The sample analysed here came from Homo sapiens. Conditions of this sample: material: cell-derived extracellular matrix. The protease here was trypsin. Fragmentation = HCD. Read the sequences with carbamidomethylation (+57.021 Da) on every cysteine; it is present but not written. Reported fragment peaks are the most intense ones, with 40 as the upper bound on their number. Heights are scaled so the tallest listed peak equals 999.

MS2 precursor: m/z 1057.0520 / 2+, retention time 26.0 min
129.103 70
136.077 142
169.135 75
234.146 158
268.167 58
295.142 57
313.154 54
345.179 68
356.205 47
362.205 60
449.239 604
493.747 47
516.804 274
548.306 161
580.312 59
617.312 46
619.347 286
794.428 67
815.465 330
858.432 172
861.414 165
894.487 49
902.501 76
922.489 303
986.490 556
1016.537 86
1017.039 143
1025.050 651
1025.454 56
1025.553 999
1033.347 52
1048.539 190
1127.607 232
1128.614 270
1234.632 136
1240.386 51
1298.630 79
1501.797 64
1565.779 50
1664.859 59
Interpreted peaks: y2 +SK 234.146, y3 +Q 362.205, y4 +S 449.239, y5 +V 548.306, y6 +A 619.347, y8 +PV 815.465, y9 +S 902.501, y11 +PQ 1127.607, b3 +RQA 356.205, b7 858.432, b8 +Q 986.490, b11 +PQS 1298.630, b14 +PVA 1565.779, b15 +V 1664.859, y1-H2O 129.103, y3-NH3 345.179, b7-CH4SO 794.428, b8-CH4SO 922.489, b11-CH4SO 1234.632, b14-CH4SO 1501.797, parent-CH4SO++ 1025.050, parent-NH3++ 1048.539, internal PVA 268.167, internal PQS-H2O 295.142, internal PQS 313.154, internal PQSPVA 580.312, parent-CH4SO++ isotope 1025.553, y11 isotope 1128.614
Top hit: RQAQQM(ox)VQPQSPVAVSQSK
Certainty: confident, 99%
Calculated monoisotopic mass: 2112.0746 Da | Error: +7.0 ppm | Matched intensity: 83% | Source protein: Fibronectin (FN1, P02751) | Precursor neutral mass: 2112.089 Da